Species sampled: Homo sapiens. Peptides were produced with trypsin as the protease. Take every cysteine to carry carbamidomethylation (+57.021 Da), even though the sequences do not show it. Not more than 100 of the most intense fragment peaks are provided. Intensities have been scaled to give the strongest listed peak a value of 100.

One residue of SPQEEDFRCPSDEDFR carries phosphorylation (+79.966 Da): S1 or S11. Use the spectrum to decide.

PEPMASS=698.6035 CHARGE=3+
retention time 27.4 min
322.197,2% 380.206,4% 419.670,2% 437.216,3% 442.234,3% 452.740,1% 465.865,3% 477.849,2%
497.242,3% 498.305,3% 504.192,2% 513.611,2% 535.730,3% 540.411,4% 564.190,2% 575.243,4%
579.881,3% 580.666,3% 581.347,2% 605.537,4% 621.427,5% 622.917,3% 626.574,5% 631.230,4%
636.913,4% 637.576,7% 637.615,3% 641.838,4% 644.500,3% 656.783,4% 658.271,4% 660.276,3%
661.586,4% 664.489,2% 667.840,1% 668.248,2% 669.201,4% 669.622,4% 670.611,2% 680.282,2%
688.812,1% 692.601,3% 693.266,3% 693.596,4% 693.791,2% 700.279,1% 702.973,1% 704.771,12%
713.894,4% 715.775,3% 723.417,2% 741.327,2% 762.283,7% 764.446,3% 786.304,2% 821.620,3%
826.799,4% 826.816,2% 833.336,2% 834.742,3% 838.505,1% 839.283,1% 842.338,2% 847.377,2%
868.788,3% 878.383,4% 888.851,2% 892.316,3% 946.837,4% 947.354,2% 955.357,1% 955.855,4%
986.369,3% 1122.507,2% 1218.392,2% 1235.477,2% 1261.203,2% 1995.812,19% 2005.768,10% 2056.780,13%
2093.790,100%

It is on S11, making the peptide SPQEEDFRCPS(+79.97)DEDFR. Take y10(2+) at 704.771, y11(2+) at 762.283 and y12(2+) at 826.799: this evidence fits S11 and not S1.

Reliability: 99%
Identified fragments: 437.216 -> y3, 631.230 -> y9(2+), 704.771 -> y10(2+), 762.283 -> y11(2+), 826.799 -> y12(2+), 955.357 -> y14(2+), 833.336 -> b7, 575.243 -> b9(2+), 504.192 -> y8-98(2+), 842.338 -> y13-98(2+), 946.837 -> y14-17(2+), 668.248 -> b6-18, 658.271 -> b11-98(2+), 715.775 -> b12-98(2+), 692.601 -> precursor-18(3+), 2093.790 -> precursor